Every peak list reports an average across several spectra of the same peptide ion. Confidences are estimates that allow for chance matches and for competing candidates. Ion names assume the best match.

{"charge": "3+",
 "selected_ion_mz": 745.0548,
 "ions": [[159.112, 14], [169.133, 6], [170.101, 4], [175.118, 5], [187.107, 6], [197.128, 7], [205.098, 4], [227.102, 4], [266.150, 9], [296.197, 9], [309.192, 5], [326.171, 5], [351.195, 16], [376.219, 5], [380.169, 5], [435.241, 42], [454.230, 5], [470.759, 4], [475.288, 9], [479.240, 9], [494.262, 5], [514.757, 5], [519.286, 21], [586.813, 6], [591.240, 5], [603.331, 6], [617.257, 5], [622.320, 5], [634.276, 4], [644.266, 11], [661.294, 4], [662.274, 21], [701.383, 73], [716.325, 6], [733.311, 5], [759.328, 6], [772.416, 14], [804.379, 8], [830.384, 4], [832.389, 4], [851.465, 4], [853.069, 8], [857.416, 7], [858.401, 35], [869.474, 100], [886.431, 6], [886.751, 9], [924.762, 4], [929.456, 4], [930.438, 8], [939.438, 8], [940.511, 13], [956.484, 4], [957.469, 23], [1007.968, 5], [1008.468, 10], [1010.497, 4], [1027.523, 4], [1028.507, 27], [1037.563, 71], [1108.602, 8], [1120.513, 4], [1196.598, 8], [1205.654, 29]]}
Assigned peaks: y8 (869.474); y6 (701.383); y10 (1037.563); y8 2+ (435.241); b9 (858.401); y12 (1205.654); b11 (1028.507); b10 (957.469); b7 (662.274); y10 2+ (519.286); y6 2+ (351.195); y7 (772.416); y9 (940.511); b7-H2O (644.266); int PVV (296.197); int PAP (266.150); y4 (475.288); y11 (1108.602); b13 (1196.598); int PV (197.128); int PV-CO (169.133); y12 2+ (603.331); b8 (759.328); y3 (376.219); int PEVQ (454.230); int PAPEVQ (622.320); int PEV (326.171); b6 (591.240); int PAPEV (494.262); y9 2+ (470.759); int PE (227.102); a7 (634.276); b11-H2O (1010.497); b2 (205.098); y8-H2O (851.465)
Ranking:
#1 FGQ[+0.9840]GEAAPVVAPAPAPAPEVQTK	very strong
Modifications: deamidation on Q3; Elemental formula: C101H157N25O32; Monoisotopic mass: 2232.1426 Da; Share of listed intensity explained: 78%; Source protein: Outer membrane protein A (ompA, P0A910); Protein positions: 191-213; Organism: Escherichia coli

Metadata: The analysed material came from Escherichia coli. Method used for fragmentation: HCD.